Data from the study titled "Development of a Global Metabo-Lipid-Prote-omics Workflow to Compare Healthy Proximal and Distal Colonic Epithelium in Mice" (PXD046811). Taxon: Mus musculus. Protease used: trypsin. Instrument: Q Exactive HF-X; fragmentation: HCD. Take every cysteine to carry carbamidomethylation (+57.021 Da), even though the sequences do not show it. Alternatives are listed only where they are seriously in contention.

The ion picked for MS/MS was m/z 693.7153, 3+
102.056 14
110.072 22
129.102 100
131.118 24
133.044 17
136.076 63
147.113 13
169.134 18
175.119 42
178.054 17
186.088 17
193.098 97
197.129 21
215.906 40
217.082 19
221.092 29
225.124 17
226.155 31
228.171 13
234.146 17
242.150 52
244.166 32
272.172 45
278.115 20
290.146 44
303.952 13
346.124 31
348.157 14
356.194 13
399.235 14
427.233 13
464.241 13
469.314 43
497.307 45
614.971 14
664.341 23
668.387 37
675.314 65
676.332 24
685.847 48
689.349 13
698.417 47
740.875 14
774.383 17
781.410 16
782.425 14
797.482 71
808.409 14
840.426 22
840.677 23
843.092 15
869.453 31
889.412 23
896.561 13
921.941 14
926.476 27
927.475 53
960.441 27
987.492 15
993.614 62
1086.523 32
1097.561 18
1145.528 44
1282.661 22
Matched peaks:
147.113  y1
244.166  y2
469.314  y4
698.417  y6
797.482  y7
896.561  y8
993.614  y9
497.307  y9²⁺
926.476  y16²⁺
228.171  b2
399.235  b7²⁺
1086.523  b9
1282.661  b11
129.102  y1-H2O
226.155  y2-H2O
102.056  E immonium
133.044  C(cam) immonium
Putative IDs:
1) VKELNNVCEPVVTQPKPK (secure, 99%)
Mods: only the fixed ones
Mass error: +2.2 ppm
Share of listed intensity explained: 32%
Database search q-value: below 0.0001
Species: Mus musculus
Precursor neutral mass: 2078.124 Da
Order not fixed by the main ion series: V1-K2, E3-V7, C8-E9, T13-Q14, P15-K16